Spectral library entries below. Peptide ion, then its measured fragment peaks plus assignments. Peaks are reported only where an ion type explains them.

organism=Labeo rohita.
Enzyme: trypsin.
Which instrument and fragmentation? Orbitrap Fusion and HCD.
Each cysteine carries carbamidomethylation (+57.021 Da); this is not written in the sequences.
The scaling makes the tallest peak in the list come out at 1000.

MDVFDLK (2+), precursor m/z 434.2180
<pre>
(736.379) 608 = y6
(621.356) 239 = y5
(522.287) 370 = y4
(375.221) 361 = y3
(362.168) 273 = internal-DVF
(260.194) 1000 = y2
(247.074) 476 = b2
(219.078) 265 = a2
(215.100) 192 = internal-DV
(187.107) 266 = internal-DV-CO
(147.111) 485 = y1
(130.084) 172 = y1-NH3
(129.101) 451 = y1-H2O
(120.080) 681 = F immonium
(104.052) 775 = M immonium
</pre>
Conf.: 0.99

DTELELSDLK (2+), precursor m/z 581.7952
<pre>
(946.499) 775 = y8
(928.482) 247 = y8-H2O
(817.459) 966 = y7
(704.377) 1000 = y6
(686.366) 145 = y6-H2O
(575.335) 559 = y5
(572.782) 144 = p-H2O²⁺
(557.327) 185 = y5-H2O
(462.252) 455 = y4
(459.208) 124 = b4
(375.223) 194 = y3
(346.123) 398 = b3
(328.111) 895 = b3-H2O
(316.147) 162 = internal-LSD
(260.194) 613 = y2
(217.080) 500 = b2
(199.070) 697 = b2-H2O
(189.086) 935 = a2
(147.111) 448 = y1
(130.085) 218 = y1-NH3
(129.101) 879 = y1-H2O
(102.054) 277 = E immonium
</pre>
Conf.: 0.99